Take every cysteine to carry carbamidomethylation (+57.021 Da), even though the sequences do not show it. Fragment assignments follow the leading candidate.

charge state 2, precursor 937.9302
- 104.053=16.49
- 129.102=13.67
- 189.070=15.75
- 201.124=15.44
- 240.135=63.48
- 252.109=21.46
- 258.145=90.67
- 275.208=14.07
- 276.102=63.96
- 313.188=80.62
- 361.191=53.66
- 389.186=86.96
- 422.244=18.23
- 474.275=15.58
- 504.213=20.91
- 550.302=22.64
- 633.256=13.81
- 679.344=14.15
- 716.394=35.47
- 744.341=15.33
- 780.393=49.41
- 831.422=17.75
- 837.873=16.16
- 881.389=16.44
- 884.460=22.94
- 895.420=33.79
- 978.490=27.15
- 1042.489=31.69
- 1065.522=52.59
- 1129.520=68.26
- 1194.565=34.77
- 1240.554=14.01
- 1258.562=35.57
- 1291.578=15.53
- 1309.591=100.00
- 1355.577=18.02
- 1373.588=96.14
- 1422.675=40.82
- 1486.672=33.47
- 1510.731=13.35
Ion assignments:
imm. M: 104.053
y1-H2O: 129.102
internal GM: 189.070
b2: 201.124
b3-H2O: 240.135
b3: 258.145
y2: 275.208
internal QM[Oxidation]: 276.102
a4: 361.191
b4: 389.186
y3: 422.244
y4: 550.302
y5: 679.344
y6-CH4SO: 716.394
y6: 780.393
y7-CH4SO: 831.422
y14^2: 837.873
y15^2: 881.389
y7: 895.420
y8-CH4SO: 978.490
y8: 1042.489
y9-CH4SO: 1065.522
y9: 1129.520
y10-CH4SO: 1194.565
y10-H2O: 1240.554
y10: 1258.562
y11-CH4SO: 1309.591
y11-H2O: 1355.577
y11: 1373.588
y12-CH4SO: 1422.675
y12: 1486.672
Sequence: ISGMIDESFDTEQM[Oxidation]KK, firm
Calculated monoisotopic mass: 1873.8438 Da | Share of listed intensity explained: 85% | Cleavages seen: 14 of 15 | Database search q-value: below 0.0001 | Precursor neutral mass: 1873.846 Da | Residues the ladder does not order: none

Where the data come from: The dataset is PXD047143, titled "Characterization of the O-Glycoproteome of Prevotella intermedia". The specimen is from Prevotella intermedia ATCC 25611 = DSM 20706. Sample conditions: strain: ATCC 25611. The proteins were cleaved with trypsin. The peptides were measured on Orbitrap Fusion Lumos.